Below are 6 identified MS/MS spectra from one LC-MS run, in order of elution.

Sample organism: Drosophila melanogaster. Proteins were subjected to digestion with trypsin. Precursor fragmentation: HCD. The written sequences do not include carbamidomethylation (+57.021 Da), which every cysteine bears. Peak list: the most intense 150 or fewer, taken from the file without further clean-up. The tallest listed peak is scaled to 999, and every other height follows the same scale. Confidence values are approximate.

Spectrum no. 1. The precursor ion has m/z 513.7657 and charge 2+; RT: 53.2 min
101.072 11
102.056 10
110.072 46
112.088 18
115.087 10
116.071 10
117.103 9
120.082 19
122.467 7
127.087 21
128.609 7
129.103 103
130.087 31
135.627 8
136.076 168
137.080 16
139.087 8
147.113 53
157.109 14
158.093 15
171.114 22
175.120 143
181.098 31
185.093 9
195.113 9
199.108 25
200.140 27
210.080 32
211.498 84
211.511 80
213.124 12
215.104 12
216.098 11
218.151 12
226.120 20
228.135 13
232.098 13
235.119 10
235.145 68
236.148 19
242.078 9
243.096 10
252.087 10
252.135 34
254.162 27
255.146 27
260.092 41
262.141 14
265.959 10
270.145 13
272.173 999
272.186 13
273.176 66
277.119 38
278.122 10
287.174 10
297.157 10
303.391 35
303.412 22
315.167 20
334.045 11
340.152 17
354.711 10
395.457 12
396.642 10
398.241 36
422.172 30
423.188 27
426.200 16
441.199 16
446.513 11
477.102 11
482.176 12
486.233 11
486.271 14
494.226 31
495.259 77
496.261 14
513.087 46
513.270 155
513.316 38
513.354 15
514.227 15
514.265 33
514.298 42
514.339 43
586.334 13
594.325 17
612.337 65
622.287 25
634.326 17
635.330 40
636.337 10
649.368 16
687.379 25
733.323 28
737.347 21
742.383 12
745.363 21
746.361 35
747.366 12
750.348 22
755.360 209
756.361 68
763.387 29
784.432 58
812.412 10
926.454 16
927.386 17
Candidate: [+27.9949]-DVPTAKDPR [85%]
Fragment annotation: 175.120 y1 | 272.173 y2 | 586.334 y5 | 687.379 y6 | 784.432 y7 | 243.096 b2 | 340.152 b3 | 441.199 b4 | 755.360 b7 | 157.109 y1-H2O | 158.093 y1-NH3 | 254.162 y2-H2O | 255.146 y2-NH3 | 423.188 b4-H2O | 494.226 b5-H2O | 737.347 b7-H2O | 215.104 a2 | 171.114 int(PT-CO) | 181.098 int(PT-H2O) | 199.108 int(PT) | 200.140 int(AK) | 252.135 int(PTA-H2O) | 270.145 int(PTA) | 315.167 int(AKD) | 398.241 int(PTAK) | 513.270 int(PTAKD) | 112.088 imm(R-NH3) | 273.176 y2 13C | 756.361 b7 13C

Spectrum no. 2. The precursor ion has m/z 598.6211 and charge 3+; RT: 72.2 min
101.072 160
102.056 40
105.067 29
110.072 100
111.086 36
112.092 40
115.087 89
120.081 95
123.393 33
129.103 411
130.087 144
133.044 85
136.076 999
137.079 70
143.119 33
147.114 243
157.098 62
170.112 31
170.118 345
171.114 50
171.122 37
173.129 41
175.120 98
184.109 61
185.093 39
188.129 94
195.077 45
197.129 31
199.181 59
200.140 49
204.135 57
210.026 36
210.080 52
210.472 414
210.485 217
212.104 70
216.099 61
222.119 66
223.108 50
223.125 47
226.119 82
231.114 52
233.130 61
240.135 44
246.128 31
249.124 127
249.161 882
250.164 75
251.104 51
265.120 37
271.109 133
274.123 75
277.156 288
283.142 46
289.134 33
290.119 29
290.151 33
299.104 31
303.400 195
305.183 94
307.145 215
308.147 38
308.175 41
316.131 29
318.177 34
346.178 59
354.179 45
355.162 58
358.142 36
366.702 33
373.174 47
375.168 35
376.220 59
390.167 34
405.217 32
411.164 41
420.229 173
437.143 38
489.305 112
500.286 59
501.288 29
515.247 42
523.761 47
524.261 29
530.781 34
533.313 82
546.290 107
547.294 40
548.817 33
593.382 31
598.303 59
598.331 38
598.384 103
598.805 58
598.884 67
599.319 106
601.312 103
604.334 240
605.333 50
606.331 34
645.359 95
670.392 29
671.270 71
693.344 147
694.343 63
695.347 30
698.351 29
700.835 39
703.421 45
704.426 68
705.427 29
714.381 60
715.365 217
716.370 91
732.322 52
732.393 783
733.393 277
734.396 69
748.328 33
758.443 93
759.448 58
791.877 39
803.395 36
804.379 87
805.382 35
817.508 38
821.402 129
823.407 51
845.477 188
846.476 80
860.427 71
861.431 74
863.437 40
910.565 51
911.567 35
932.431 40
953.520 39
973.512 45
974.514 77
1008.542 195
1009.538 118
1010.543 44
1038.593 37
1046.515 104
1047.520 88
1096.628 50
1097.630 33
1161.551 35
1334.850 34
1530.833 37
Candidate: NPYEKDPQQCILCK selected as M+1 [99%]
Fragment annotation: 147.114 y1 | 307.145 y2 | 420.229 y3 | 533.313 y4 | 693.344 y5 | 821.402 y6 | 1046.515 y8 | 523.761 y8++ | 1161.551 y9 | 212.104 b2 | 375.168 b3 | 129.103 y1-H2O | 130.087 y1-NH3 | 289.134 y2-H2O | 290.119 y2-NH3 | 804.379 y6-NH3 | 932.431 y7-NH3 | 515.247 y8-NH3++ | 700.835 y11-H2O++ | 195.077 b2-NH3 | 358.142 b3-NH3 | 184.109 a2 | 354.179 int(PQQ) | 355.162 int(EKD-H2O) | 373.174 int(EKD) | 390.167 int(PYE) | 101.072 imm(Q) | 102.056 imm(E) | 133.044 imm(C(cam)) | 136.076 imm(Y) | 137.079 imm(Y) 13C | 308.147 y2 13C | 524.261 y8++ 13C | 694.343 y5 13C | 695.347 y5 13C2 | 805.382 y6-NH3 13C | 1047.520 y8 13C

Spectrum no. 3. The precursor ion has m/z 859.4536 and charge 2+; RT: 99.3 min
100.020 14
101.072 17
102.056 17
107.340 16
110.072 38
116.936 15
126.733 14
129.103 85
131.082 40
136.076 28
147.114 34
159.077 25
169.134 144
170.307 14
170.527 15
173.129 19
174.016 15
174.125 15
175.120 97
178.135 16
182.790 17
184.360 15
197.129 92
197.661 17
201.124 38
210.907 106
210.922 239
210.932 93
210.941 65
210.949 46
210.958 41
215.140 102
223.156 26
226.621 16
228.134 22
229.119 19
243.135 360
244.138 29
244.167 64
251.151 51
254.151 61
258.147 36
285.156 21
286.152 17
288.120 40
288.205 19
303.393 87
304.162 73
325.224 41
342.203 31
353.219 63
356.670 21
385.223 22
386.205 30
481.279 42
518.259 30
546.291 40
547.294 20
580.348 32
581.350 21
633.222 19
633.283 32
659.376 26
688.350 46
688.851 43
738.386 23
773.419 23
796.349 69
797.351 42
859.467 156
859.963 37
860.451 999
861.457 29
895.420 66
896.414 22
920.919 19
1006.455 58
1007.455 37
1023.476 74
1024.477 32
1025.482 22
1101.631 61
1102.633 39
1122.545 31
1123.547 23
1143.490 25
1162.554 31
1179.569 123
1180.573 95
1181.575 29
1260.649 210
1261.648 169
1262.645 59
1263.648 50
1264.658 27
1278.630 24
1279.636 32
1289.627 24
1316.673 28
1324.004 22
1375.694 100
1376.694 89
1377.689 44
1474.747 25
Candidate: IEVPVGVQVYDDQQK selected as M+1 [99%]
Fragment annotation: 147.114 y1 | 518.259 y4 | 633.283 y5 | 796.349 y6 | 895.420 y7 | 1023.476 y8 | 1122.545 y9 | 1179.569 y10 | 1278.630 y11 | 1375.694 y12 | 688.350 y12++ | 1474.747 y13 | 243.135 b2 | 342.203 b3 | 129.103 y1-H2O | 258.147 y2-NH3 | 385.223 y3-H2O | 386.205 y3-NH3 | 1006.455 y8-NH3 | 215.140 a2 | 254.151 int(PVG) | 285.156 int(GVQ) | 353.219 int(VPVG) | 481.279 int(PVGVQ) | 580.348 int(PVGVQV) | 101.072 imm(Q) | 102.056 imm(E) | 136.076 imm(Y) | 244.138 b2 13C | 581.350 int(PVGVQV) 13C | 688.851 y12++ 13C | 797.351 y6 13C | 1007.455 y8-NH3 13C | 1024.477 y8 13C | 1025.482 y8 13C2 | 1123.547 y9 13C | 1180.573 y10 13C | 1181.575 y10 13C2 | 1279.636 y11 13C | 1376.694 y12 13C | 1377.689 y12 13C2

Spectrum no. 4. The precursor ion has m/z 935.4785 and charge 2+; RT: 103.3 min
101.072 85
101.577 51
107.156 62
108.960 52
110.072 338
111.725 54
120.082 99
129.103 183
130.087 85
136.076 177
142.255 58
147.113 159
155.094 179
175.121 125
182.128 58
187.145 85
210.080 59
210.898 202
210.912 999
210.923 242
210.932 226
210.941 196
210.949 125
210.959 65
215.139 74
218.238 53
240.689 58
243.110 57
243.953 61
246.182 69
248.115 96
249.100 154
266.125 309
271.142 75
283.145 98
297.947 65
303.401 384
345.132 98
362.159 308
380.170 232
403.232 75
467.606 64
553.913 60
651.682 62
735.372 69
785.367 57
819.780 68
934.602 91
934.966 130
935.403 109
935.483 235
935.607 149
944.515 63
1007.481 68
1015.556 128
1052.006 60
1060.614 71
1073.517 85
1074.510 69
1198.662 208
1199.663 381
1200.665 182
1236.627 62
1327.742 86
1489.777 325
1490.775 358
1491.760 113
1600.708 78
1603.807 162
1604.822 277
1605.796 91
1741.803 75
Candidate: HQNPFTEANVSQLVER selected as M+1 [85%]
Fragment annotation: 175.121 y1 | 403.232 y3 | 944.515 y8 | 1015.556 y9 | 1489.777 y13 | 1603.807 y14 | 266.125 b2 | 380.170 b3 | 248.115 b2-H2O | 249.100 b2-NH3 | 362.159 b3-H2O | 934.966 p++ | 101.072 imm(Q) | 110.072 imm(H) | 120.082 imm(F) | 1490.775 y13 13C | 1604.822 y14 13C

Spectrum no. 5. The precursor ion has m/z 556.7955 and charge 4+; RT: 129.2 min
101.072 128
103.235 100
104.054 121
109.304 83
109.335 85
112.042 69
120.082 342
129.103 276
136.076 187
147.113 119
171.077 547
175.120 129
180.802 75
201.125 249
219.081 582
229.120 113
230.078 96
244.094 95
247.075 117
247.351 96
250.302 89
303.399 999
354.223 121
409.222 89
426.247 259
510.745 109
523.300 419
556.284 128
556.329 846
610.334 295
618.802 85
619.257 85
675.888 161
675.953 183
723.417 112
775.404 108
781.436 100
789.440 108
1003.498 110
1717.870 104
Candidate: DMQDILNDLKADKISPPGPR selected as M+1 [90%]
Fragment annotation: 175.120 y1 | 426.247 y4 | 523.300 y5 | 610.334 y6 | 723.417 y7 | 247.075 b2 | 409.222 y4-NH3 | 219.081 a2 | 101.072 imm(Q) | 104.054 imm(M)

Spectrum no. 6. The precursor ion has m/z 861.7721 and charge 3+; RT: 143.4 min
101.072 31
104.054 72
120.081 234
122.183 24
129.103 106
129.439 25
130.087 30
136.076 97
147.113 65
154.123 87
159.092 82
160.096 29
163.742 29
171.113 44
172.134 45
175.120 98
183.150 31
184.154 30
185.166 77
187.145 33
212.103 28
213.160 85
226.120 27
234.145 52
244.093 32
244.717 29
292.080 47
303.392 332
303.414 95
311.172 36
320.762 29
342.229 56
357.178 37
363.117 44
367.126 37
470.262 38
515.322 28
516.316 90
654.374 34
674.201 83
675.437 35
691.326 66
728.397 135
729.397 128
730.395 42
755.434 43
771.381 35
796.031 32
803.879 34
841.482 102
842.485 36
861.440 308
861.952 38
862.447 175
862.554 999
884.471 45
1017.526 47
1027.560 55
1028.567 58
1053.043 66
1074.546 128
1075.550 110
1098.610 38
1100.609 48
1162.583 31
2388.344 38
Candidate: LGAEVTAIEFM[+15.9949]DTIGGVGIDNEVSK selected as M+2 [90%]
Fragment annotation: 147.113 y1 | 234.145 y2 | 691.326 y6 | 1017.526 y10 | 1074.546 y11 | 171.113 b2 | 470.262 b5 | 755.434 b8 | 884.471 b9 | 129.103 y1-H2O | 130.087 y1-NH3 | 357.178 int(GAEV) | 104.054 imm(M) | 120.081 imm(F) | 1075.550 y11 13C